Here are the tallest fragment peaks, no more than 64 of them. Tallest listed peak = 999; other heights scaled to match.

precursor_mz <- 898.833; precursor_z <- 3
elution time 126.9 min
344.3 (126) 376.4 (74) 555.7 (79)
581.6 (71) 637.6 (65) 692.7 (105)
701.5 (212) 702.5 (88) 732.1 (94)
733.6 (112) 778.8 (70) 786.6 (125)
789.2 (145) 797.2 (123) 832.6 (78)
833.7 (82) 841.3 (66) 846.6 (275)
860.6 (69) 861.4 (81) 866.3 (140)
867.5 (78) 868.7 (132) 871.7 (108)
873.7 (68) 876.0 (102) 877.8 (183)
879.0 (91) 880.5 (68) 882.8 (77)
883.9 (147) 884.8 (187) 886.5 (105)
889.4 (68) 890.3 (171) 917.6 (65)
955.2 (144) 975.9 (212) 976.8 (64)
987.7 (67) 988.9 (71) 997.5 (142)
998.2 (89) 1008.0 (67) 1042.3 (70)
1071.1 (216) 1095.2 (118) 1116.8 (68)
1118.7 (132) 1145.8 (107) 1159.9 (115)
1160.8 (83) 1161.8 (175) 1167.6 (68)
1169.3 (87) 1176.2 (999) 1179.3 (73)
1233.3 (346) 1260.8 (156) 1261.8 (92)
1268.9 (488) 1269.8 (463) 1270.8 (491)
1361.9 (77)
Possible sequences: {"(tmt)-NPLFC(cam)GAENTSLWELK(tmt)K(tmt)": "99%"}
Mods: a TMT 6/10/11-plex tag on the N-terminus, carbamidomethylation on C5, a TMT 6/10/11-plex tag on K16 and a TMT 6/10/11-plex tag on K17 | Monoisotopic mass: 2693.4819 Da | Cleavages seen: 13 of 16 | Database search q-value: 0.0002 | Protein: CCAAT/enhancer-binding protein zeta (CEBPZ, Q03701) | Protein positions: 702-718 | Protein's organism: Homo sapiens | Neutral mass: 2693.477 Da
Annotated peaks:
b1	344.3
y1	376.4
y5^2	581.6
b4	701.5
b4+i	702.5
y8^2	732.1
y2	733.6
y9^2	789.2
y3	846.6
b13^2	860.6
y11^2	889.4
y12^2	917.6
y4	975.9
y4+i	976.8
y13^2	997.5
y14^2	1071.1
b8 or y15-H2O^2	1118.7
y5	1161.8
y16^2	1176.2
y7	1361.9

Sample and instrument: This one is from Homo sapiens. Protein cleavage by trypsin. Instrument used: Orbitrap Fusion Lumos. Fragmentation used: CID. Fragment masses are of low resolution, good to about 0.5 m/z.